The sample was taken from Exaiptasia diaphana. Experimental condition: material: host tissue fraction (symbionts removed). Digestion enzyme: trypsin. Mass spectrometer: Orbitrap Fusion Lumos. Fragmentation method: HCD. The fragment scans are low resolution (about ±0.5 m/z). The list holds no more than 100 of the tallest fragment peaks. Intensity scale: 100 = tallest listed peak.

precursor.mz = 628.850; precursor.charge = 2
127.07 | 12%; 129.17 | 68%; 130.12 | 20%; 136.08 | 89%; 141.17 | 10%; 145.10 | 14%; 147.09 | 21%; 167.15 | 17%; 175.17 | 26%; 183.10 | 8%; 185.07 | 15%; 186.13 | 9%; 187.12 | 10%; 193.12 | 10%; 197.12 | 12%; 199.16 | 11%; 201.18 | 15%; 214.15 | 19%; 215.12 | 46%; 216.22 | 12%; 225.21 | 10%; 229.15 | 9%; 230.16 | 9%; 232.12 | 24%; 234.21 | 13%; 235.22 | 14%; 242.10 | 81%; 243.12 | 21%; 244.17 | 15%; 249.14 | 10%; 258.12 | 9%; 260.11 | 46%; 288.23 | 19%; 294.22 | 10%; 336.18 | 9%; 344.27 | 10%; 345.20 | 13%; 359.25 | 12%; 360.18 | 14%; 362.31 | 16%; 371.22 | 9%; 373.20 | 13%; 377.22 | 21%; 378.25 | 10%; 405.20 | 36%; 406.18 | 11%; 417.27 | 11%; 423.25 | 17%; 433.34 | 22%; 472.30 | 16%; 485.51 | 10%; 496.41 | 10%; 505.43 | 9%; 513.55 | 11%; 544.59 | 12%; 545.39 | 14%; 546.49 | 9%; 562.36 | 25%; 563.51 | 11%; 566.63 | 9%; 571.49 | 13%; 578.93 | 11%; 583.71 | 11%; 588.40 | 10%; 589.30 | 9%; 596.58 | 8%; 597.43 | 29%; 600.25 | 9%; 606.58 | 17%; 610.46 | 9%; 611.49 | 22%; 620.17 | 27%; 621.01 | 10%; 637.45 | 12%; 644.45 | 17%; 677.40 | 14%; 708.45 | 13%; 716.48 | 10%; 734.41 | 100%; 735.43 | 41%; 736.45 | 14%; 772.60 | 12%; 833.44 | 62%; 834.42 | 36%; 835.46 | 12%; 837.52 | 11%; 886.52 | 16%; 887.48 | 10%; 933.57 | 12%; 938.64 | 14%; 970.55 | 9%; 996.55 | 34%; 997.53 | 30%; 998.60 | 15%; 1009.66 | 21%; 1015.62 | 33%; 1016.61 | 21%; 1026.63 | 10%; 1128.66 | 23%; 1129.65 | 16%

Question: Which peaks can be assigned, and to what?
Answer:
  175.17 y1 +R
  288.23 y2 +L
  417.27 y3 +E
  545.39 y4 +Q
  644.45 y5 +V
  772.60 y6 +Q
  886.52 y7 +N
  1015.62 y8 +E
  1128.66 y9 +L
  242.10 b2 +KL
  371.22 b3 +E
  225.21 b2-NH3
  214.15 a2
  620.17 precursor-H2O(2+)
  887.48 y7 iso1
  1016.61 y8 iso1
  1129.65 y9 iso1

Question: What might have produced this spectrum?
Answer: KLENQVQELR 99%

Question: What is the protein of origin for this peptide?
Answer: Nucleoprotein TPR (A0A913YZU1), residues 876 to 885.

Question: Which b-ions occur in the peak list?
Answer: b2 and b3.

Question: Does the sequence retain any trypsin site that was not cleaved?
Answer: Yes: after K1 (1 in all).